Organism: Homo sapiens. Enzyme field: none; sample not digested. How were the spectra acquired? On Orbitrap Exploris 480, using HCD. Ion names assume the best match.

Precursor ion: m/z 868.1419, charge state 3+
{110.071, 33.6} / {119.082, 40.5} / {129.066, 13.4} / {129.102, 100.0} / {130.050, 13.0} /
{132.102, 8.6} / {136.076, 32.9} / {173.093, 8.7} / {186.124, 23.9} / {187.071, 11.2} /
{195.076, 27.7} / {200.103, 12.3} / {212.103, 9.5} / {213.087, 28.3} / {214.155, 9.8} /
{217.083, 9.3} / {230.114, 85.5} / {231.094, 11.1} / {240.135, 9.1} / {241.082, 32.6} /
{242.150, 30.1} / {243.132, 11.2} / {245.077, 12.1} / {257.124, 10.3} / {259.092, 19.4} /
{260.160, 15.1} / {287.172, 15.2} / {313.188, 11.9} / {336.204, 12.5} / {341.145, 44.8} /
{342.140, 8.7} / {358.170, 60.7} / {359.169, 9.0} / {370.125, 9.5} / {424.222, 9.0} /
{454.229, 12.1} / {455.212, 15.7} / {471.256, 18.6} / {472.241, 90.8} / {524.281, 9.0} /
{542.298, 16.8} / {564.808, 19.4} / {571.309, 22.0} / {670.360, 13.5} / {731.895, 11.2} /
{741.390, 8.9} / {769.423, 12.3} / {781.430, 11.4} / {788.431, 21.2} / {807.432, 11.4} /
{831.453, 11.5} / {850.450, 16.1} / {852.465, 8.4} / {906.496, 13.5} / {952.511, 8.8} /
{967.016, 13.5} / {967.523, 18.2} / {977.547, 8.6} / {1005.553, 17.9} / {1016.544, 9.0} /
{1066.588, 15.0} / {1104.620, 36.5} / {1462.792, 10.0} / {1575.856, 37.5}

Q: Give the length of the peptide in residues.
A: 24 amino acid residues.

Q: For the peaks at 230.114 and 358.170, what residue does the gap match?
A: Taking the difference yields 128.056, in agreement with glutamine (Q), residue mass 128.059.

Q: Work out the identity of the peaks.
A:
- y1 +L, 132.102
- y2 +Q, 260.160
- y4 +PD, 472.241
- y5 +V, 571.309
- y7 +HV, 807.432
- y8 +V, 906.496
- y9 +A, 977.547
- y14, 1575.856
- y14++, 788.431
- y15++ +K, 852.465
- y20++, 1066.588
- b2 +TQ, 230.114
- b3 +Q, 358.170
- b4 +L, 471.256
- b5 +A, 542.298
- b6 +Q, 670.360
- b7 +A, 741.390
- b18++, 967.016
- b19++ +V, 1016.544
- y2-H2O, 242.150
- y2-NH3, 243.132
- y4-NH3, 455.212
- b2-H2O, 212.103
- b2-NH3, 213.087
- b3-NH3, 341.145
- b4-NH3, 454.229
- b5-H2O, 524.281
- internal AT, 173.093
- internal GK, 186.124
- internal AQ, 200.103
- internal QQ, 257.124
- internal TGK, 287.172
- internal QLA, 313.188
- internal VHV, 336.204
- Imm-H, 110.071
- Imm-Y, 136.076
- b18++ isotope, 967.523

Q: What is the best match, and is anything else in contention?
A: TQQLAQATGKPPQYIAVHVVPDQL
Certainty: 99%

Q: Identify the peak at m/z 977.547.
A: The signal at m/z 977.547 is annotated y9: the last 9 residues (AVHVVPDQL), charge 1+.

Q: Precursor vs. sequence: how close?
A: Calculation gives m/z 868.1378, hence an error of +4.8 ppm.

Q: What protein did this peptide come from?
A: Macrophage migration inhibitory factor (MIF, P14174), residues 24 to 47.